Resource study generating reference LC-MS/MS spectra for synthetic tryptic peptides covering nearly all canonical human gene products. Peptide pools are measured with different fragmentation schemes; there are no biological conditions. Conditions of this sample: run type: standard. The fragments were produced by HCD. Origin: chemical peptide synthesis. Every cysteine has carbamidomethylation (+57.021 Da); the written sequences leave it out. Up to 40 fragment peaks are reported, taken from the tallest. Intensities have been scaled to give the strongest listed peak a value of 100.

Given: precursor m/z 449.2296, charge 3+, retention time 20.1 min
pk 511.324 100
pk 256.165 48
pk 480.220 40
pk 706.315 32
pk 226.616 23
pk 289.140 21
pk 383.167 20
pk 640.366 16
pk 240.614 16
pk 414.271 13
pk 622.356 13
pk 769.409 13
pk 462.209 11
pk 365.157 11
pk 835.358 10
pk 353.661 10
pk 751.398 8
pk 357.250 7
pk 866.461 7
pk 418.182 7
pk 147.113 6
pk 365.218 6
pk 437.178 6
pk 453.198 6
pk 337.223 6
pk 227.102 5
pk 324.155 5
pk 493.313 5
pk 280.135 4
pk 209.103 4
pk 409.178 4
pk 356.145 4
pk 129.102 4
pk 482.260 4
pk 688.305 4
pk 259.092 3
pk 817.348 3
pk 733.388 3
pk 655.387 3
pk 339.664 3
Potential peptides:
  AHSSPPEEPGPLK | 99%
Modifications: none; Formula: C59H92N16O20; Monoisotopic mass: 1344.6674 Da; Precursor error: -0.3 ppm; Explained intensity: 90%; Bond coverage: 9 of 12
Interpreted peaks: 129.102 y1-H2O | 147.113 y1 | 209.103 b2 | 227.102 int. PE | 240.614 b5^2+ | 256.165 y5^2+ | 259.092 int. EE | 280.135 b6-H2O^2+ | 289.140 b6^2+ | 324.155 int. PPE | 353.661 b7^2+ | 356.145 int. PEE | 357.250 y3 | 365.157 b4-H2O | 365.218 int. PGPL | 383.167 b4 | 409.178 b8-H2O^2+ | 414.271 y4 | 418.182 b8^2+ | 453.198 int. PPEE | 462.209 b5-H2O | 480.220 b5 | 482.260 y9^2+ | 511.324 y5 | 622.356 y6-H2O | 640.366 y6 | 688.305 b7-H2O | 706.315 b7 | 751.398 y7-H2O | 769.409 y7 | 817.348 b8-H2O | 835.358 b8 | 866.461 y8